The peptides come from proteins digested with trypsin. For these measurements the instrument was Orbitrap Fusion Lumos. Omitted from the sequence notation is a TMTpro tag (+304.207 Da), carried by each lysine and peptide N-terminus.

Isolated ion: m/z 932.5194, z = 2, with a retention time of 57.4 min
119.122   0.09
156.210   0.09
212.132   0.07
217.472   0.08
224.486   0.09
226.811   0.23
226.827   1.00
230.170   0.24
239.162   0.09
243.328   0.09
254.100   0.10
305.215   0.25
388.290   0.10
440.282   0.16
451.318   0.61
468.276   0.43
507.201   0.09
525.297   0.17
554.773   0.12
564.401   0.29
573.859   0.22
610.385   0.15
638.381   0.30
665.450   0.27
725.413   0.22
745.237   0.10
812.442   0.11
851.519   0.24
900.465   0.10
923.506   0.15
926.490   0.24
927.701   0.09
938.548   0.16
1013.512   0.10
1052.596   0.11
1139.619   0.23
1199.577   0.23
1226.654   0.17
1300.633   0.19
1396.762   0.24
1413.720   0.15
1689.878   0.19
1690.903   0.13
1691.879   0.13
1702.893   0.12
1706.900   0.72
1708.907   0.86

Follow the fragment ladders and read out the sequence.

The 2+ precursor ion, m/z 932.5194, has neutral mass 1863.024 Da.

The y ladder begins at 19.018 (water plus a proton) and is read from the C-terminus:
y1 451.318: +432.300 = K(+304.21)
y2 564.401: +113.083 = L/I
y3 665.450: +101.049 = T
y? 851.519: +186.069 = a mass that would fit W, or A + D, or E + G
y? 938.548: +87.029 = S
y? 1052.596: +114.048 = N
y? 1139.619: +87.023 = S
y? 1226.654: +87.035 = S
y? 1396.762: +170.108 = a mass that would fit A + V, or G + L/I
Beyond the last y ion, up to the whole peptide (MH+): 467.27 = Y with the terminal +304.21

In the b series, reading runs from the N-terminus and begins at a proton (1.007):
b1 468.276: +467.269 = Y with the terminal +304.21
b2 525.297: +57.021 = G
b3 638.381: +113.084 = L/I
b4 725.413: +87.032 = S
b5 812.442: +87.029 = S
b6 926.490: +114.048 = N
b7 1013.512: +87.022 = S
b? 1199.577: +186.065 = a mass that would fit W, or A + D, or E + G
b? 1300.633: +101.056 = T
b? 1413.720: +113.087 = L/I
What is left from the last b ion to MH+ less water: 432.30 = K(+304.21)

Putting the steps together: YGLSSNS<186.065>TLK. This is not a full sequence. Each L may be isoleucine.

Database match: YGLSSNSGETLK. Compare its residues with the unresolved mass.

The gap of 186.065 is GE, calculated 186.064.
Peptide mass: 1863.023 Da (calculated).

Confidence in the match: 99%
Peaks accounted for:
- cleaved tag, 305.22
- a1+, 440.28
- y1+, 451.32
- b1+, 468.28
- b2+, 525.30
- y2+, 564.40
- a3+, 610.39
- b3+, 638.38
- y3+, 665.45
- b4+, 725.41
- b5+, 812.44
- y5+, 851.52
- precursor-H2O++, 923.51
- b6+, 926.49
- y6+, 938.55
- b7+, 1013.51
- y7+, 1052.60
- y8+, 1139.62
- b9+, 1199.58
- y9+, 1226.65
- b10+, 1300.63
- y11+, 1396.76
- b11+, 1413.72